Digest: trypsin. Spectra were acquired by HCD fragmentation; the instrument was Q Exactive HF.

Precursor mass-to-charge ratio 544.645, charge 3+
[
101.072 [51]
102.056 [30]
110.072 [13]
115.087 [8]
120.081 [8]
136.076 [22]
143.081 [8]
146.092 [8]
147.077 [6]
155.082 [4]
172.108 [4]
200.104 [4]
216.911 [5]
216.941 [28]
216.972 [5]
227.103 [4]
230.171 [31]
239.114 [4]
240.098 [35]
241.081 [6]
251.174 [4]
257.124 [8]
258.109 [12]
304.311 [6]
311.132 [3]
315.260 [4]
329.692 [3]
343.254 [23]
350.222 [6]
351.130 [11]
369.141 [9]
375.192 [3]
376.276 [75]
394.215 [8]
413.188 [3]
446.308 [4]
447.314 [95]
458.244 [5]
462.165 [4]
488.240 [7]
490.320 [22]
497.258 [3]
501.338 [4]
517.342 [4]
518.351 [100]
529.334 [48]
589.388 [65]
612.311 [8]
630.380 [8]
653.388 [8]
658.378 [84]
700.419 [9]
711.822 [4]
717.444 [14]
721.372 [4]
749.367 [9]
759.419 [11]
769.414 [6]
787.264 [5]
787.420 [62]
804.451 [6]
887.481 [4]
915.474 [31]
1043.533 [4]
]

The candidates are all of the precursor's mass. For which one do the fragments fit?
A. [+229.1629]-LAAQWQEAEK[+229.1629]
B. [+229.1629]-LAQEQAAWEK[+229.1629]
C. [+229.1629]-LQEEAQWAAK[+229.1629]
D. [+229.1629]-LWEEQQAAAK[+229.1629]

Answer: D, [+229.1629]-LWEEQQAAAK[+229.1629]. Matched b and y ions stand at 2 for A, 2 for B, 4 for C and 11 for D.

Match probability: 99%
Fragment ions:
  101.072 imm Q
  102.056 imm E
  115.087 AA-CO internal
  143.081 AA internal
  172.108 QA-CO internal
  200.104 QA internal
  230.171 tag ion
  240.098 EQ-H2O internal
  257.124 QQ internal
  258.109 EQ internal
  315.260 a1
  343.254 b1
  376.276 y1
  447.314 y2
  501.338 a2
  518.351 y3
  529.334 b2
  589.388 y4
  630.380 a3
  658.378 b3
  700.419 y5-NH3
  717.444 y5
  769.414 b4-H2O
  787.420 b4
  887.481 a5
  915.474 b5
  1043.533 b6